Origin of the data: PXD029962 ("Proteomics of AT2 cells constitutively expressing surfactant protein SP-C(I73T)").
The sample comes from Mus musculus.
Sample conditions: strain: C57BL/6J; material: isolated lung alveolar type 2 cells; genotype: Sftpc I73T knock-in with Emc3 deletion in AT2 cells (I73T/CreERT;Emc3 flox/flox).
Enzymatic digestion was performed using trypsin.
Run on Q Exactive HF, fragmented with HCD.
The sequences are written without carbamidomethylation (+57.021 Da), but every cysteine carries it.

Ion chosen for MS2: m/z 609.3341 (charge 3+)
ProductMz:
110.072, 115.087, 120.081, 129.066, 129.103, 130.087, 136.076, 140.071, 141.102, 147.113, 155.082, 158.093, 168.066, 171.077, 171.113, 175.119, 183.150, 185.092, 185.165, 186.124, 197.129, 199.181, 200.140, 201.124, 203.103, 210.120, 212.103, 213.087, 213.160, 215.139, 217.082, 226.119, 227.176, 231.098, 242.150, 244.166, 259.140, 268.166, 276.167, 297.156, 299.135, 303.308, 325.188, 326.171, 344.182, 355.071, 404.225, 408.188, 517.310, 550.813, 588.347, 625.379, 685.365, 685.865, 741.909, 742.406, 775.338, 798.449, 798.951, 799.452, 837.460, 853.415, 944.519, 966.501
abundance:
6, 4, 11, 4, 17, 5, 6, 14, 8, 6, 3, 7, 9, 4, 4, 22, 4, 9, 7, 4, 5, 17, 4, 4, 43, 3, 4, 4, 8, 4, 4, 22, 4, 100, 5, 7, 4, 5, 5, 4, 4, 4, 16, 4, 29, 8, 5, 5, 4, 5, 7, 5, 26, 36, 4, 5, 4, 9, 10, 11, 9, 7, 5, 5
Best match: TELLPGDRENLAIQTR - firm
Mods: none
Molecular formula: C77H132N24O27
Calculated mass: 1824.9694 Da
Mass error: +6.1 ppm
Share of listed intensity explained: 60%
From protein: Insulin-like growth factor-binding protein 7 (Igfbp7, Q61581)
Position in protein: 205-220
Organism: Mus musculus
Measured neutral mass: 1824.980 Da
Stretches of unproven order: T1-E2, P5-D7, E9-L11
Fragment annotation: b(2) (231.10); a(2) (203.10); y(12)++ M+1 (685.87); b(3) (344.18); y(12)++ (685.37); y(1) (175.12); int. LL-CO (199.18); y(14)++ M+2 (799.45); y(14)++ M+1 (798.95); y(14)++ (798.45); y(1)-NH3 (158.09); y(5) (588.35); y(13)++ M+1 (742.41); y(8) (944.52); int. LPG (268.17); y(3) (404.23); int. IQ (242.15); y(9)++ (550.81); y(2) (276.17); int. LL (227.18); y(2)-NH3 (259.14); y(4) (517.31); b(3)-H2O (326.17); y(13)++ (741.91); b(2)-H2O (213.09); int. PG (155.08)